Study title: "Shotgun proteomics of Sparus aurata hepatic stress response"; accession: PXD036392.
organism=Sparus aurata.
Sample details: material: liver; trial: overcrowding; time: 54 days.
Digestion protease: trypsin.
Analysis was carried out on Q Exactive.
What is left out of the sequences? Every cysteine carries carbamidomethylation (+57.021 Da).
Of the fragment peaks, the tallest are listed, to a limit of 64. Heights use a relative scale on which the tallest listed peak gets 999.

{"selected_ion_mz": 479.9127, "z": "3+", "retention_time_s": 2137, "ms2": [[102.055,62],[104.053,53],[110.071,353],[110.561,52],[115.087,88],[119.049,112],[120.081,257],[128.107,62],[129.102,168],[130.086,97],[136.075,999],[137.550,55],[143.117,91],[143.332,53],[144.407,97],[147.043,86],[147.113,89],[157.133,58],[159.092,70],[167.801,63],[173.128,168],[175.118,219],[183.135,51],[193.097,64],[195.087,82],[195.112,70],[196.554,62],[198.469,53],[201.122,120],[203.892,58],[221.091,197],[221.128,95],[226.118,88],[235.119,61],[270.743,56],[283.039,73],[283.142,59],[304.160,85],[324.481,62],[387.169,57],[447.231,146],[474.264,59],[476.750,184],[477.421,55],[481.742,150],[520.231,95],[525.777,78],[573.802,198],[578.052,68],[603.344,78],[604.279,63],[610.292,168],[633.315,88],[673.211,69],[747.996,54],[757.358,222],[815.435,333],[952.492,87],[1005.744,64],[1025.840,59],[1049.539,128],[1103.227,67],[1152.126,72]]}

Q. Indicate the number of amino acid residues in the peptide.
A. Its length is 15 residues.

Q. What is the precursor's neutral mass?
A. It is 1436.716 Da, since (m/z − 1.00728) × 3 gives that value.

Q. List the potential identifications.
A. YGAPPHGGGGIGLER
Match confidence: 0.99
Other candidates: none close

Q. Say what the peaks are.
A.
immonium E: 102.06
immonium H: 110.07
immonium Y: 136.08
y1: 175.12
a2: 193.10
b2: 221.09
internal-GAP: 226.12
y2: 304.16
y4: 474.26
y10++: 476.75
y12++: 573.80
y9: 815.44
y10: 952.49
y11: 1049.54

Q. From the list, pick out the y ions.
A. y1, y2, y4, y9, y10, y11 and y12.

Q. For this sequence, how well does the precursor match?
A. The calculated value is m/z 479.9126, and the resulting error is +0.1 ppm.

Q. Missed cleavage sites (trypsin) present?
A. None.

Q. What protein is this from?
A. Aspartate--tRNA ligase, cytoplasmic (DARS1, A0A671XKG4), residues 491 to 505.